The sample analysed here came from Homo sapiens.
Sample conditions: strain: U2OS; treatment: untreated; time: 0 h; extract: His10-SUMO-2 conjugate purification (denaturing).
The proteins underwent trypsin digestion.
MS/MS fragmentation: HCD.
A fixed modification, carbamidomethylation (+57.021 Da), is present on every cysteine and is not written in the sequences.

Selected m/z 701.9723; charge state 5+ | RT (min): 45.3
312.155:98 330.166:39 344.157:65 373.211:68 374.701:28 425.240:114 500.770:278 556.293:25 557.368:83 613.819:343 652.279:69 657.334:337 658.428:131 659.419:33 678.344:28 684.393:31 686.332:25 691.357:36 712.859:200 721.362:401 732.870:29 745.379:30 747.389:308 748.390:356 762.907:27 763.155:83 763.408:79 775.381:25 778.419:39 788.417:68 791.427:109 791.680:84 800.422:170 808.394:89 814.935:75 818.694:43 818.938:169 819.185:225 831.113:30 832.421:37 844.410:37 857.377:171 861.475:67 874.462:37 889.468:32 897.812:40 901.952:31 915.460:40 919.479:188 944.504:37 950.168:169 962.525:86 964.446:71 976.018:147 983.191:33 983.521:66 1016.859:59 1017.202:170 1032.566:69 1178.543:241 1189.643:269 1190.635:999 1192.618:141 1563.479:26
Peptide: SQQLTVSAAQKPRPSSGNLLQSPEPSYGPARPR as its M+1 isotope, probability 90%
Modifications: none | Chemical formula: C150H246N48O49 | Monoisotopic mass: 3503.8233 Da | Matched intensity: 28% | Protein match: Ras/Rap GTPase-activating protein SynGAP (SYNGAP1, Q96PV0) | Organism: Homo sapiens | Measured neutral mass: 3504.825 Da (M+1 peak)
What each peak is: 500.770 -> y9^2+; 613.819 -> y11^2+ +PE; 657.334 -> y12^2+ +S; 721.362 -> y13^2+ +Q; 788.417 -> y22^3+; 831.113 -> y23^3+ +K; 950.168 -> y27^3+; 983.191 -> y28^3+ +V; 344.157 -> b3 +SQQ; 919.479 -> b18^2+; 976.018 -> b19^2+ +L; 1032.566 -> b20^2+ +L; 983.521 -> y28^3+ iso1